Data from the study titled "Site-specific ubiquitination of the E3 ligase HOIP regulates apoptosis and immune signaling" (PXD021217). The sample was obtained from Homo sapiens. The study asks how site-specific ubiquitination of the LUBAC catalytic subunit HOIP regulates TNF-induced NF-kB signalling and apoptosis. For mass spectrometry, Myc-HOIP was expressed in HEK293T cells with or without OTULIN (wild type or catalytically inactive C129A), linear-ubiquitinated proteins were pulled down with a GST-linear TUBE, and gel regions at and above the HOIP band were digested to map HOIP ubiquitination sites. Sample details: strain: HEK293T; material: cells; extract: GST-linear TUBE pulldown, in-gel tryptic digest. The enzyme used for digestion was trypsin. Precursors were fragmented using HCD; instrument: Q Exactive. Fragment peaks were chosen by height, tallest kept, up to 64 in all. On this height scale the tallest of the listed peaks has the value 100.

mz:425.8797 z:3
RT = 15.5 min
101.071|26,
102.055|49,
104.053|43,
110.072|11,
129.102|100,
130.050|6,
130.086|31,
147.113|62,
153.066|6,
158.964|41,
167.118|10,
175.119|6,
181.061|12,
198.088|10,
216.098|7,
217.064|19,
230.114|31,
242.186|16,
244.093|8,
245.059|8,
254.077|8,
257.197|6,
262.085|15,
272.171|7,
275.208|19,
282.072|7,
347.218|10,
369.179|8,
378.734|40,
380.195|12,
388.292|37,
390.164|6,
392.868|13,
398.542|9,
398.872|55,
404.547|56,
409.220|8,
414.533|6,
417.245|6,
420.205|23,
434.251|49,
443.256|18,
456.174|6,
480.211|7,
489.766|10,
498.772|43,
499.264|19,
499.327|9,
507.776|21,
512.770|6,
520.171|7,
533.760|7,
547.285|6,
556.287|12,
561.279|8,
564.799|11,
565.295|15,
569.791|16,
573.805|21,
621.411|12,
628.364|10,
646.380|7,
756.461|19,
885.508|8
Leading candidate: M[Oxidation]NEEKEE[Dehydrated]LKK
Assignment confidence: uncertain
Could also be: M[Oxidation]NEEKE[Dehydrated]ELKK (outside chance)
Observed mass: 1274.617 Da
Interpreted peaks (first sequence): {"147.113": "y1", "275.208": "y2", "388.292": "y3", "499.327": "y4", "628.364": "y5", "756.461": "y6", "378.734": "y6 2+", "885.508": "y7", "443.256": "y7 2+", "507.776": "y8 2+", "564.799": "y9 2+", "262.085": "b2", "520.171": "b4", "129.102": "y1-H2O", "130.086": "y1-NH3", "257.197": "y2-H2O", "434.251": "y7-H2O 2+", "498.772": "y8-H2O 2+", "499.264": "y8-NH3 2+", "556.287": "y9-NH3 2+", "198.088": "b2-CH4SO", "245.059": "b2-NH3", "456.174": "b4-CH4SO", "404.547": "parent-CH4SO 3+", "420.205": "parent-NH3 3+", "216.098": "NE-CO internal", "242.186": "LK internal", "244.093": "NE internal", "369.179": "KEE[Dehydrated] internal", "102.055": "immonium E", "104.053": "immonium M"}